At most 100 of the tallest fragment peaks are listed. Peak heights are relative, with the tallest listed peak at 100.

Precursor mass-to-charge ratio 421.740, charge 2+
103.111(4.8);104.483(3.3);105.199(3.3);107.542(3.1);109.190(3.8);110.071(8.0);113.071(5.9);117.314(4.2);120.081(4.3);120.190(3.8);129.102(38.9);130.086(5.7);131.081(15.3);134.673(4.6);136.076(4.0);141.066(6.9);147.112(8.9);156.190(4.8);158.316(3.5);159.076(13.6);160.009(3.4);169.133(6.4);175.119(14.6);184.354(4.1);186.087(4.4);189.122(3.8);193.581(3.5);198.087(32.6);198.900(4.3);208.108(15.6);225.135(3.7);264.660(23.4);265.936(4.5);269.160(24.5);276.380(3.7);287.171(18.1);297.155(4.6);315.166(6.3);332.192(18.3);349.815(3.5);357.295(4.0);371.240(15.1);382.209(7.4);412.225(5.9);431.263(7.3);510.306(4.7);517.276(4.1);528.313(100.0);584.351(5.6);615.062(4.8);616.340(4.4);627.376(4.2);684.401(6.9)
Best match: GTGVPVGQK [secure, 99%]
Mods: none
Theoretical neutral mass: 841.4658 Da
Matched intensity: 61%
Bonds covered: 6 of 8
From protein: Neurotrimin (NTM, Q9P121)
Species: Homo sapiens
Measured neutral mass: 841.465 Da
Residues whose order the peaks leave open: G1-T2, G7-Q8
Peak annotations:
mz,ion
129.102,y1-H2O
130.086,y1-NH3
131.081,a2
141.066,b2-H2O
147.112,y1
159.076,b2
186.087,internal-GQ
198.087,b3-H2O
264.660,y5^2+
287.171,a4
297.155,b4-H2O
315.166,b4
332.192,y3
382.209,internal-PVGQ
431.263,y4
528.313,y5
627.376,y6
684.401,y7

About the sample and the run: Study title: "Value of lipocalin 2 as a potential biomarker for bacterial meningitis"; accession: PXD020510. The material is from Homo sapiens. Recorded for this sample: material: cerebrospinal fluid. Cleavage enzyme: trypsin. Note that the instrument was Q Exactive HF.